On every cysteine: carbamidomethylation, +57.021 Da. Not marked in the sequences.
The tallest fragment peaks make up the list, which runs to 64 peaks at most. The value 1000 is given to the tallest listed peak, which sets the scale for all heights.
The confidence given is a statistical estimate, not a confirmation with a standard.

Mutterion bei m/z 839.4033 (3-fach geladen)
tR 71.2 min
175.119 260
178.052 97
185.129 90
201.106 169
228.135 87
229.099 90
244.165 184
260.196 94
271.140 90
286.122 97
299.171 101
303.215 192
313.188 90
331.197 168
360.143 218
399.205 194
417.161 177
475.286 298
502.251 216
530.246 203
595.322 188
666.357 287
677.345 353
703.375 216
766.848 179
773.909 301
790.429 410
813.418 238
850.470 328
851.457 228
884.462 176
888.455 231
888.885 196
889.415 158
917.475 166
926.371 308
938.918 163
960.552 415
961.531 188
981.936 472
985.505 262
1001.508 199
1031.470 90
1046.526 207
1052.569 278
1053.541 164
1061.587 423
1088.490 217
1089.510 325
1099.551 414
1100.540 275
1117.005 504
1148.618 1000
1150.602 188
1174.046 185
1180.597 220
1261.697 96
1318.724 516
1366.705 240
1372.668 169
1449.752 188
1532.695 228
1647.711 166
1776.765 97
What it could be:
- GLLGGGVSVEDCCLNTAFAYQ(deam)KR: very strong, 98%
Modifications: deamidation on Q21
Molecular formula: C107H170N30O36S2
Matched intensity: 32%
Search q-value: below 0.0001
Organism: Homo sapiens
Measured neutral mass: 2515.188 Da
Stretches of unproven order: G1-L3, S8-V9, C13-L14, Y20-Q21
Marked peaks:
175.119 → y1
228.135 → internal LGG
271.140 → internal GGGV
303.215 → y2
595.322 → y4
666.357 → y5
766.848 → y12++
813.418 → y6
851.457 → b10-H2O
884.462 → y7
888.885 → y14++
981.936 → y16++
985.505 → y8
1031.470 → y17++
1088.490 → y19++
1099.551 → y9
1117.005 → y20++
1372.668 → y11
1532.695 → y12
1647.711 → y13
1776.765 → y14

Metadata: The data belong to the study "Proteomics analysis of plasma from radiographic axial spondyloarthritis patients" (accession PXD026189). Sample from Homo sapiens. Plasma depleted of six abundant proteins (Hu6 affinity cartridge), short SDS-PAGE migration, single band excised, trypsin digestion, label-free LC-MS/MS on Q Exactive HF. Experimental condition: material: depleted plasma; treatment: adalimumab; clinical group: axial spondyloarthritis, non-responder. Peptides were generated by digestion with trypsin. Data acquired on Q Exactive HF.